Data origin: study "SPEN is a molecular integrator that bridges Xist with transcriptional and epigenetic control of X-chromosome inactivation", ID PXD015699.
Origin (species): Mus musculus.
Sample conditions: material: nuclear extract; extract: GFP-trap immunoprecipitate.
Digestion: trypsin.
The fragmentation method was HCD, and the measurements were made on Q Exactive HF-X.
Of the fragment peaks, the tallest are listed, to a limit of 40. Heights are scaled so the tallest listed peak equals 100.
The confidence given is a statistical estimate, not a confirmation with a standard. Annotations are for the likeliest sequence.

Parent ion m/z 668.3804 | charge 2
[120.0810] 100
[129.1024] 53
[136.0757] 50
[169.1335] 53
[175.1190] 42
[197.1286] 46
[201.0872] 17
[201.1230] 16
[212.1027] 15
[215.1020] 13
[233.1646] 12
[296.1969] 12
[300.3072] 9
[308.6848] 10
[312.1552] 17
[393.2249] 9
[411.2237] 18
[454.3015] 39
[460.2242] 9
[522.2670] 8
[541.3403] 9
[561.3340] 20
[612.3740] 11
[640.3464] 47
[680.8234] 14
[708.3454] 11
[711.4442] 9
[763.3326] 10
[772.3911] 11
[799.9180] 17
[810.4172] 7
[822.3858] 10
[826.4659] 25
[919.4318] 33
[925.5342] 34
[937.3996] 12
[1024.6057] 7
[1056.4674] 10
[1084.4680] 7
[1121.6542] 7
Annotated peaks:
y1-H2O+ 129.1024
b2+ 215.1020
int. PVV 296.1969
b3+ 312.1552
b4+ 411.2237
y4+ 454.3015
y5+ 541.3403
y11++ 561.3340
y6+ 612.3740
y7+ 711.4442
y8+ 826.4659
y9+ 925.5342
y10+ 1024.6057
y11+ 1121.6542
Proposed peptide: VDPVVDVASPPLK 99%
PTMs: none | Elemental formula: C61H102N14O19 | Calculated monoisotopic mass: 1334.7446 Da | Error: +1.3 ppm | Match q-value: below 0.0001 | Source protein: Breast cancer type 2 susceptibility protein homolog (Brca2, P97929) | Position in protein: 117-129 | Observed mass: 1334.746 Da